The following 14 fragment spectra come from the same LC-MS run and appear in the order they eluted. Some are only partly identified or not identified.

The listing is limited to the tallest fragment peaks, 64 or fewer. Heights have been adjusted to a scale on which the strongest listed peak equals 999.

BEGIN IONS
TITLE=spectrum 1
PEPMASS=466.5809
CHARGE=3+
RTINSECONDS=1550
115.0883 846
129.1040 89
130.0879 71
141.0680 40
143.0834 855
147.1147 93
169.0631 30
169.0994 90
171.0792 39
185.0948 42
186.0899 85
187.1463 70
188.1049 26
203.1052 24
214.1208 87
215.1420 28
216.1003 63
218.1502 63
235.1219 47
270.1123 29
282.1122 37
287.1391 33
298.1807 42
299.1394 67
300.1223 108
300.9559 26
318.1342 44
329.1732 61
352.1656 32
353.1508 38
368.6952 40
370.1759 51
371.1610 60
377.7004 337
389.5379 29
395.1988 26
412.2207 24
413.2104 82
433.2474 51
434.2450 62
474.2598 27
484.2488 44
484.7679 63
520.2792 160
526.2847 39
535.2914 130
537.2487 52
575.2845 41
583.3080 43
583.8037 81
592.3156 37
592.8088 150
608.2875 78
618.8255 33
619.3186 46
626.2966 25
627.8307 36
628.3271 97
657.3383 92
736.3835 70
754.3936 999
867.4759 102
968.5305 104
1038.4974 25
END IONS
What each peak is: none made
Leading candidate: not identified

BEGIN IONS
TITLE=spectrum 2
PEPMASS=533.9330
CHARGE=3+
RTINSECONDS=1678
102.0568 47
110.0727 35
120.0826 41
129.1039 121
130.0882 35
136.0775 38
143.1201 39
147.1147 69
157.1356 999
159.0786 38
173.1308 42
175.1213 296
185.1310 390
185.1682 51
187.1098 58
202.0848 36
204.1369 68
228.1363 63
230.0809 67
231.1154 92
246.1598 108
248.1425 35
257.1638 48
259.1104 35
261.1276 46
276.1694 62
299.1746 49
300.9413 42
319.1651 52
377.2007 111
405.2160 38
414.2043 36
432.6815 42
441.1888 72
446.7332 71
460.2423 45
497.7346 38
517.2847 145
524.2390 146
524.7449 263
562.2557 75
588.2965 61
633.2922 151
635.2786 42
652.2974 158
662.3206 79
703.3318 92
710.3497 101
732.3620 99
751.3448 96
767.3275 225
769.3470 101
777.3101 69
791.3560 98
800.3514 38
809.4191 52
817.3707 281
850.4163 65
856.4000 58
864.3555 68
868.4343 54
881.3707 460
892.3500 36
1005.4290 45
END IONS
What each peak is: none made
Leading candidate: no peptide assigned

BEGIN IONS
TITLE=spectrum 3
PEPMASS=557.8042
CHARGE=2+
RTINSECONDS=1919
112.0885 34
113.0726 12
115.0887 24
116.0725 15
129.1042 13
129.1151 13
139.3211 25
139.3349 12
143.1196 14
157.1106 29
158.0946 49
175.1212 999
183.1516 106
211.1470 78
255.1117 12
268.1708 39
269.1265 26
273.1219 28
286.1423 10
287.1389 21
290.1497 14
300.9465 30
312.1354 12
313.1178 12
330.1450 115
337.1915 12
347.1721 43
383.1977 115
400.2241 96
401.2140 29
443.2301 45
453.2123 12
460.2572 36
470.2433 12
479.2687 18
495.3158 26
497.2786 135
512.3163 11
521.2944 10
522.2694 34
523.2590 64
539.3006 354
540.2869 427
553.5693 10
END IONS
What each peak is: none made
Leading candidate: none found

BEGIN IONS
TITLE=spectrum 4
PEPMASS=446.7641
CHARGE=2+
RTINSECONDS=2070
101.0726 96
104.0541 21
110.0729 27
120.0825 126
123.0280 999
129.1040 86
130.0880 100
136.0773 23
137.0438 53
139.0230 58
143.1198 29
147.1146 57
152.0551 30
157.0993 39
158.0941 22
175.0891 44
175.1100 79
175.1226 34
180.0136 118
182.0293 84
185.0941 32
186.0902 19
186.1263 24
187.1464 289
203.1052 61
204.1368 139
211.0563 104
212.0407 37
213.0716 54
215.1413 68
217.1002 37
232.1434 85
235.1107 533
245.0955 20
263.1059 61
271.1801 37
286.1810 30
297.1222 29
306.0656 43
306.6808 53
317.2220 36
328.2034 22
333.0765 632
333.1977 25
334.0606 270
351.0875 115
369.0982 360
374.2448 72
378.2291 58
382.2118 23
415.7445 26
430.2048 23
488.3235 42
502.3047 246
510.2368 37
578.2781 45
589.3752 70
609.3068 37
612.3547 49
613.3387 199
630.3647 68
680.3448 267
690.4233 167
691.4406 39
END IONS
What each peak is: 158.0941 y1-NH3, 175.1100 a2, 185.0941 b2-H2O, 203.1052 b2, 271.1801 y2-NH3, 286.1810 y5-H2O++, 488.3235 y4, 589.3752 y5, 690.4233 y6
Leading candidate: TTTTSLIR
Chance of being right: 0.50
Alternatives: none

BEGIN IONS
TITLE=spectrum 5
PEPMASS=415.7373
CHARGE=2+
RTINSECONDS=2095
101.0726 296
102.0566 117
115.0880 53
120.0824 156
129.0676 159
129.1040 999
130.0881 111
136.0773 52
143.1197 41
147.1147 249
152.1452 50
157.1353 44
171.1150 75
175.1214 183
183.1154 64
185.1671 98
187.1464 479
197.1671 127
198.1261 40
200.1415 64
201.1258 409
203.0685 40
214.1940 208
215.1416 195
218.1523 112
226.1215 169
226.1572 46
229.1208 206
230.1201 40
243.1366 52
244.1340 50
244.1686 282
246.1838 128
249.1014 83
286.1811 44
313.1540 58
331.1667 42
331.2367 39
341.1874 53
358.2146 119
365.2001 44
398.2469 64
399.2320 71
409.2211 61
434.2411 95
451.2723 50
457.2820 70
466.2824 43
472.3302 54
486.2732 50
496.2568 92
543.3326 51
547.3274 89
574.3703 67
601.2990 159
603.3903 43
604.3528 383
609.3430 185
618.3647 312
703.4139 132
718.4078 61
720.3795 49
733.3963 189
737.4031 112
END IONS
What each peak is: 101.0726 a2, 102.0566 imm. E, 129.0676 b2, 129.1040 y1-H2O, 130.0881 y1-NH3, 147.1147 y1, 200.1415 y2-H2O, 201.1258 y2-NH3, 218.1523 y2, 331.2367 y3
Leading candidate: GAEELIAK
Chance of being right: 0.40
Alternatives: none

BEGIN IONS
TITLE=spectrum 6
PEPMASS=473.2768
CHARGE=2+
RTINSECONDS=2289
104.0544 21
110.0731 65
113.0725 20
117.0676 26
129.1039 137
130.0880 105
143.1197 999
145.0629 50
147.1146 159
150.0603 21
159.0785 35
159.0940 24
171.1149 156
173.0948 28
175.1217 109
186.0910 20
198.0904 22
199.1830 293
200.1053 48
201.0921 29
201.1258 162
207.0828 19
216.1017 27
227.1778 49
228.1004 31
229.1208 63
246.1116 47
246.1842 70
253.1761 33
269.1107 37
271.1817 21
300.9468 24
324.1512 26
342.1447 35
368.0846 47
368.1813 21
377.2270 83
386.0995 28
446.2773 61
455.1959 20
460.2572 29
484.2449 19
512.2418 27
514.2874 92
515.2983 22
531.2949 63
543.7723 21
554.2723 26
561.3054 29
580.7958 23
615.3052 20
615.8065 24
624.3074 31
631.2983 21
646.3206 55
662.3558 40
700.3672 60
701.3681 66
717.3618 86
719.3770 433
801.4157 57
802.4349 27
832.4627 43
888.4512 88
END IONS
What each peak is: 175.1217 y1, 199.1830 a2, 227.1778 b2, 446.2773 y4, 561.3054 y5, 662.3558 y6, 701.3681 y7-H2O, 719.3770 y7, 832.4627 y8
Leading candidate: LIGTDISAR
Chance of being right: 0.95
Alternatives: none
Mods: none; Calculated monoisotopic mass: 944.5291 Da; Matched intensity: 24%
Probably co-isolated: GISGTNSTWHMVK, charge 3, m/z 473.24; its peaks: 147.1146 y1, 171.1149 b2, 246.1842 y2, 377.2270 y3, 514.2874 y4, 700.3672 y5, 801.4157 y6, 888.4512 y7

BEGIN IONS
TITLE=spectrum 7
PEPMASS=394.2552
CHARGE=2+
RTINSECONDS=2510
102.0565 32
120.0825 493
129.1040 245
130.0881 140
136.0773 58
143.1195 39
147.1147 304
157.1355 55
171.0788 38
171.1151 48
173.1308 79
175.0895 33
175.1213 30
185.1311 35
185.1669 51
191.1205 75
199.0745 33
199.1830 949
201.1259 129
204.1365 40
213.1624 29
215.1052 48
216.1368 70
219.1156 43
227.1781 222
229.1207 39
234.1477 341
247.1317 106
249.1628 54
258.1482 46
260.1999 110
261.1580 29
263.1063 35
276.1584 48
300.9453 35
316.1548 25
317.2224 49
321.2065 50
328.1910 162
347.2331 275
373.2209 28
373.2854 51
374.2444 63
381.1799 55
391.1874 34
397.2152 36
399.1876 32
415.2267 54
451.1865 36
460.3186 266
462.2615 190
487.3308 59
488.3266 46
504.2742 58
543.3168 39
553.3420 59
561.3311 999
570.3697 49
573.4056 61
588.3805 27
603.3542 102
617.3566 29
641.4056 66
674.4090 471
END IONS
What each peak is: 129.1040 y1-H2O, 130.0881 y1-NH3, 147.1147 y1, 173.1308 int(LS-CO), 185.1669 int(IV-CO), 199.1830 a2, 201.1259 int(LS), 213.1624 int(IV), 215.1052 int(VD), 216.1368 y2-H2O, 227.1781 b2, 229.1207 int(DL), 234.1477 y2, 316.1548 int(DLS), 328.1910 int(IVD), 347.2331 y3, 415.2267 int(VDLS), 462.2615 y4, 543.3168 y5-H2O, 561.3311 y5
Leading candidate: IIVDLSK
Chance of being right: 0.95
Alternatives: none
Mods: none; Calculated monoisotopic mass: 786.4851 Da; Matched intensity: 58%; Organism: Leuconostoc gasicomitatum

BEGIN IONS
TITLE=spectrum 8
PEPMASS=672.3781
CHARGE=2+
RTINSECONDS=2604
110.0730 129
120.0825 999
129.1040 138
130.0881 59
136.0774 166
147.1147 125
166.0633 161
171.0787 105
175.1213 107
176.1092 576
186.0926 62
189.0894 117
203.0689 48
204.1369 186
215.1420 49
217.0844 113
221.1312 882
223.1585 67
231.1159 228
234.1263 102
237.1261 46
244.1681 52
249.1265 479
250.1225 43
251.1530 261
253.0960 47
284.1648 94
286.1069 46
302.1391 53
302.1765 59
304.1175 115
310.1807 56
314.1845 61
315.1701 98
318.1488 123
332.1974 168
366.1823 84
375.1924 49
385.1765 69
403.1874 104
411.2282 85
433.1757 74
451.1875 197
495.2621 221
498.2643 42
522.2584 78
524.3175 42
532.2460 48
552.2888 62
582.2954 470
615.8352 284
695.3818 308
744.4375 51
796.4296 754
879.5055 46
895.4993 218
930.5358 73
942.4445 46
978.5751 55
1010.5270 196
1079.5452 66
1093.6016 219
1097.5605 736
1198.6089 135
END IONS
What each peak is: none made
Leading candidate: no reliable match

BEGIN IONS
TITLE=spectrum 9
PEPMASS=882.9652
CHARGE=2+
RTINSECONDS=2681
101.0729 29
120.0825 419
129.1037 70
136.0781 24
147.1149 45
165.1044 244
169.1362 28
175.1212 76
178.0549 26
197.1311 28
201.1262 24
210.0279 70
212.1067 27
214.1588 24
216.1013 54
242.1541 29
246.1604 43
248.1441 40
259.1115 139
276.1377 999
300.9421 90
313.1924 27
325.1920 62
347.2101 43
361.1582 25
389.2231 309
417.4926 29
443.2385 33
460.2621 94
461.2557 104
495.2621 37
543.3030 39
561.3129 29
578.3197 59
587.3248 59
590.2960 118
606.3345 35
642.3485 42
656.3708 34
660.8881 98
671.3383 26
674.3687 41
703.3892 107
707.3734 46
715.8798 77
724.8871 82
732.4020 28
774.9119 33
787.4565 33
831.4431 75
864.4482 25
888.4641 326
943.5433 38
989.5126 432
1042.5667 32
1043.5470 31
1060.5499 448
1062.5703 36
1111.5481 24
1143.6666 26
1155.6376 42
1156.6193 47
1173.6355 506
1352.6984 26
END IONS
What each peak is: none made
Leading candidate: not identified

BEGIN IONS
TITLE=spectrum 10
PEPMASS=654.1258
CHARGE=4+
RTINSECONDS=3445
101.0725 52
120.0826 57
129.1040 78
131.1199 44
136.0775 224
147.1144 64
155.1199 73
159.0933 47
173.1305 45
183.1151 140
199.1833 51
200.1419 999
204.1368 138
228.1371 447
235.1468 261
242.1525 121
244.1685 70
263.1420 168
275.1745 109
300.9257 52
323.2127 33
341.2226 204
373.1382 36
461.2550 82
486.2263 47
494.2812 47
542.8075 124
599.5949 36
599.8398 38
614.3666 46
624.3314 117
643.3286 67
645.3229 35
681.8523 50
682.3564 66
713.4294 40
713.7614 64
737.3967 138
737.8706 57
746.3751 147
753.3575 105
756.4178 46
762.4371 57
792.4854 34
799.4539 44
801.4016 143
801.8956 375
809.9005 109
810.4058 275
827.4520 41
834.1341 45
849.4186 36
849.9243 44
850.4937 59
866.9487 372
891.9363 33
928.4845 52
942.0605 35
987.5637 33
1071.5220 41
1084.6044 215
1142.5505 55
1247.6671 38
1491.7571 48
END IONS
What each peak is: none made
Leading candidate: unassigned

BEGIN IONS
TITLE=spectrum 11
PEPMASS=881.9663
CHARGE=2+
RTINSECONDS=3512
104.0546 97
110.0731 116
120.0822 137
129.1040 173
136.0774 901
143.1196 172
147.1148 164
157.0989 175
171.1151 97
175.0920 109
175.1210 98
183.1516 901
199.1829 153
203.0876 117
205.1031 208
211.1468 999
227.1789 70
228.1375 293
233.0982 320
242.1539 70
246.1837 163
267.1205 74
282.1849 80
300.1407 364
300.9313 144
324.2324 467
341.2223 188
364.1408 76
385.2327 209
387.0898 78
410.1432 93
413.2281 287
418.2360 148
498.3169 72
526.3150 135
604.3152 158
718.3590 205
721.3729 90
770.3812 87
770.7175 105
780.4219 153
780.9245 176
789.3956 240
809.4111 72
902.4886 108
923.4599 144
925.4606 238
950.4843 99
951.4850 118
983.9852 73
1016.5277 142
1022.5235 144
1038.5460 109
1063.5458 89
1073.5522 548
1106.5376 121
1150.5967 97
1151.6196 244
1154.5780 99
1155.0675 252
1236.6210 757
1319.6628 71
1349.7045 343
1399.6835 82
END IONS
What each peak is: none made
Leading candidate: no confident match

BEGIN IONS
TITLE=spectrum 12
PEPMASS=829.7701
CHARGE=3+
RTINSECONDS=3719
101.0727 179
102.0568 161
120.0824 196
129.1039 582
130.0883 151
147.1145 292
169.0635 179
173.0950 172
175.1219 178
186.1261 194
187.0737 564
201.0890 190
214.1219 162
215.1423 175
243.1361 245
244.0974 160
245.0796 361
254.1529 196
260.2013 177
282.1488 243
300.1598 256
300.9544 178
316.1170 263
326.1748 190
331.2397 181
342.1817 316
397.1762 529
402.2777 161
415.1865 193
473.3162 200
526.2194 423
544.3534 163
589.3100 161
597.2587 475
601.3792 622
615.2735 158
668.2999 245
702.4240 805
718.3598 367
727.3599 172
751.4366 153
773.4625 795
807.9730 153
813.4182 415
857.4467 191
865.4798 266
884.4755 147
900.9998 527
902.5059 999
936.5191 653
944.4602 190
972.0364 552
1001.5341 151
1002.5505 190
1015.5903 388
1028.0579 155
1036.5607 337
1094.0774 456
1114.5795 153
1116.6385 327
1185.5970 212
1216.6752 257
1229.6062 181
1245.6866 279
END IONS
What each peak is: none made
Leading candidate: unknown

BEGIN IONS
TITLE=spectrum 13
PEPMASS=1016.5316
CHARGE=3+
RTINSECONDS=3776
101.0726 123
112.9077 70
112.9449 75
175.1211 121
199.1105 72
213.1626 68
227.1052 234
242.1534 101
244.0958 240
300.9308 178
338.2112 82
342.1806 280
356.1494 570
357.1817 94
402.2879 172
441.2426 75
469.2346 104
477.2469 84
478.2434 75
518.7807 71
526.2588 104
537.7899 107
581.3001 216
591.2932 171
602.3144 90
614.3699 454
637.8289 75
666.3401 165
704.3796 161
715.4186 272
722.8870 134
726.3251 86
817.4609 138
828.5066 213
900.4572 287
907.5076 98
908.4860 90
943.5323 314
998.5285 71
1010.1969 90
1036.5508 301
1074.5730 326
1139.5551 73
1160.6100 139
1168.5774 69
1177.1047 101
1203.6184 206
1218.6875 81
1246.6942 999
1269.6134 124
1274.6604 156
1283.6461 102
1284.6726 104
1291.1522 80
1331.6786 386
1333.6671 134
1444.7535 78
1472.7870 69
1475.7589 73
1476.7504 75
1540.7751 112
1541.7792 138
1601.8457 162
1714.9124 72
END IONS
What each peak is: 101.0726 imm. Q, 175.1211 y1, 242.1534 int(IGA), 338.2112 b3, 356.1494 int(PEE), 357.1817 int(LQD), 402.2879 y3, 441.2426 int(LPTE), 469.2346 int(PEEI), 518.7807 b9++, 526.2588 int(PEEIG), 581.3001 b5, 614.3699 y5-H2O, 907.5076 b8, 1036.5508 b9
Leading candidate: [Gln->pyro-Glu]-QLLQDLGREPTPEEIGAEMDLPTEKVR
Chance of being right: 0.75
Alternatives: none

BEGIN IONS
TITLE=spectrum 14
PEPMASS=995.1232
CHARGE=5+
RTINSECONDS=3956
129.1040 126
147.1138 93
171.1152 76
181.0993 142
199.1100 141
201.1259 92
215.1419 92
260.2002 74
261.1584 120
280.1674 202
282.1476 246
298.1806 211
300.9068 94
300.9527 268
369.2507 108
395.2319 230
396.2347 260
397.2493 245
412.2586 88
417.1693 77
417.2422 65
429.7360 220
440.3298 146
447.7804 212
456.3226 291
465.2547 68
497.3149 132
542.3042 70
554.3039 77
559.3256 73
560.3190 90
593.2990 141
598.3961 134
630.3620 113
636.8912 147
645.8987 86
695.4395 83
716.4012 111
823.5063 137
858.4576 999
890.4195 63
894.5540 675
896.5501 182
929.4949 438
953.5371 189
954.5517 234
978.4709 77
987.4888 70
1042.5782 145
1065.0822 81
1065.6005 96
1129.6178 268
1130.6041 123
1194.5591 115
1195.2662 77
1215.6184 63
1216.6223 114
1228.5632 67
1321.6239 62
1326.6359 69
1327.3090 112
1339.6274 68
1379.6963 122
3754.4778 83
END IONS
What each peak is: none made
Leading candidate: no reliable match

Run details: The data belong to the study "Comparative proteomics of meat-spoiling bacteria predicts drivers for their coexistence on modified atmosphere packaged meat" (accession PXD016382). Conditions of this sample: material: bacterial cells; medium: meat simulation medium; time: exponential growth phase. The protein sample was treated with trypsin for digestion. Instrument: Q Exactive HF-X, HCD.